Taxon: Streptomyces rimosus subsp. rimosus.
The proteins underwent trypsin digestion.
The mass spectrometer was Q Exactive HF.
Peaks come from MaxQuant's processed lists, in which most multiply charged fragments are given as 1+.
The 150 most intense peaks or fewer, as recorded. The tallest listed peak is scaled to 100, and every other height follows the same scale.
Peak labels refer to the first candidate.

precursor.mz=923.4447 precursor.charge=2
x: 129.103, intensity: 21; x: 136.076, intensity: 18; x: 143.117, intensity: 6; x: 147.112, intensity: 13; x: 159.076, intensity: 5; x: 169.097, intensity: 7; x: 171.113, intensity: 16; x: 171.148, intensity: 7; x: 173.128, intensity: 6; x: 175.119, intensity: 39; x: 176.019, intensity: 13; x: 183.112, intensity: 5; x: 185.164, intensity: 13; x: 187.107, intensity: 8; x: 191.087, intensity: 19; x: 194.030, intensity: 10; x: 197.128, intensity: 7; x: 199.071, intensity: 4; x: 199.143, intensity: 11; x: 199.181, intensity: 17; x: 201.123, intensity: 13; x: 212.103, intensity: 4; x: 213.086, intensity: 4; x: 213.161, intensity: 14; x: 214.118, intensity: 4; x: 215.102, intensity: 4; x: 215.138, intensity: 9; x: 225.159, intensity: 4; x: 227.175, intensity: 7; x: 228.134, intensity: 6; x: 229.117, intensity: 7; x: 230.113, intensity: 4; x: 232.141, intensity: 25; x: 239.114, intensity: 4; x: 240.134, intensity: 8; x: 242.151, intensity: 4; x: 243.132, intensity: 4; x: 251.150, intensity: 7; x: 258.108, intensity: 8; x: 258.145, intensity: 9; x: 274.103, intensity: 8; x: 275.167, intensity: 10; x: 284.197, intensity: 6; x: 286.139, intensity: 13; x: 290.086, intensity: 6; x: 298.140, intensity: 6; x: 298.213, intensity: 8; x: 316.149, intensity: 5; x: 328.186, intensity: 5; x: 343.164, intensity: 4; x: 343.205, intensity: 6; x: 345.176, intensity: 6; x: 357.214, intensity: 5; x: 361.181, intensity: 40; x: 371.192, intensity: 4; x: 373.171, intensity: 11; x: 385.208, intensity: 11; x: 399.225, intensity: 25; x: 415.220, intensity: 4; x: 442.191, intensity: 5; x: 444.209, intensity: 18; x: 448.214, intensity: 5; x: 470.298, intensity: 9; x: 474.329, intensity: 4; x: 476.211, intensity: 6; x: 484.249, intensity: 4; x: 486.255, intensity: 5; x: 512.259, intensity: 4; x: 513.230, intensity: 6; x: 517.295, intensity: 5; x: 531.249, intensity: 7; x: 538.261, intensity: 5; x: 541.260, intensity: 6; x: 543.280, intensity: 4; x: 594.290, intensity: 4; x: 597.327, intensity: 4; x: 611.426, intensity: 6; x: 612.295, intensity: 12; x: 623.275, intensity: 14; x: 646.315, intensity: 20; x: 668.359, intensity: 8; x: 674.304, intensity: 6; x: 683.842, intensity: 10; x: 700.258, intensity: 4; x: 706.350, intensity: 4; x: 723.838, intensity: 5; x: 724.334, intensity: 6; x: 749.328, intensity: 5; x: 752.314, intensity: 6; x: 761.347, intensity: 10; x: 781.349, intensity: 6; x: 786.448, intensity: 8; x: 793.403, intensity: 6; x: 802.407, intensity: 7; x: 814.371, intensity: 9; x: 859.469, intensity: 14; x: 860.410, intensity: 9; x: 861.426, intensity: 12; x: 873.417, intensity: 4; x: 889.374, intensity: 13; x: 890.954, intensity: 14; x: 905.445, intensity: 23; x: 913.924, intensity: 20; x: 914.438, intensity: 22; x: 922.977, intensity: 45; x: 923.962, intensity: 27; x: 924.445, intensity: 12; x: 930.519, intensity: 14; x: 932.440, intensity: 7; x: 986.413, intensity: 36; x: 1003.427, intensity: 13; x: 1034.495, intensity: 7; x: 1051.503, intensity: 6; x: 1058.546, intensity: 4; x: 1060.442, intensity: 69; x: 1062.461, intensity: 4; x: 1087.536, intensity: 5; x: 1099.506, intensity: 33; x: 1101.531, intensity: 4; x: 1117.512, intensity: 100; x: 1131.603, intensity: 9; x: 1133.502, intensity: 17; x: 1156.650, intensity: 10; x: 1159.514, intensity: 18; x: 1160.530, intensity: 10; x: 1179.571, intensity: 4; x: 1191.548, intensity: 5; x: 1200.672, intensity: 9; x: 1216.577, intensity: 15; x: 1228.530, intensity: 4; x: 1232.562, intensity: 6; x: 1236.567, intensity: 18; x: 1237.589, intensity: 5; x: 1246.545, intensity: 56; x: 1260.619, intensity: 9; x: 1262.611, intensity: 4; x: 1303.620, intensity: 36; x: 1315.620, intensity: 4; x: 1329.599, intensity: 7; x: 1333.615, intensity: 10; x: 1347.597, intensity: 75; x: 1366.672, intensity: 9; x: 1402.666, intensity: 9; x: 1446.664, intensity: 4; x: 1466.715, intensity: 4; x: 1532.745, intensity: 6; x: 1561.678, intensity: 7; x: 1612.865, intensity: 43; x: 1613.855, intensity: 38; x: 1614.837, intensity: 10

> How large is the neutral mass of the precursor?
The calculation (m/z − 1.00728) × 2 returns 1844.875 Da.

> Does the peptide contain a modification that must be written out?
Negative.

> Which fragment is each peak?
ion	m/z
y1	175.119
y2	232.141
y4	448.214
y9	905.445
y11	1117.512
y12	1216.577
y13	1303.620
y14	1402.666
b2	159.076
b3	274.103
b4	373.171
b5	444.209
b6	543.280
y10-NH3	1003.427
y11-H2O	1099.506
b7-H2O	612.295
a4	345.176
parent-H2O(2+)	914.438
int. AAS-H2O	212.103
int. AAS	230.113
int. AVS-H2O	240.134
int. DAA	258.108
int. AVS	258.145
int. DVA	286.139
int. SLD-H2O	298.140
int. SLD	316.149
int. VAVS	357.214
int. DVAV	385.208
int. PDAAS	442.191

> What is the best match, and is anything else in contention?
1. ASDVAVSVPDAASLDESGR (98%)
Likely interfering peptide: LGLDVTSVGNHEFDEGR/2 at m/z 922.94, with b2 171.113, b3 284.197, y3 361.181, b4 399.225, y4 476.211, y5 623.275, y7 889.374, y9 1060.442, y10 1159.514, y11 1246.545, y12 1347.597, y13 1446.664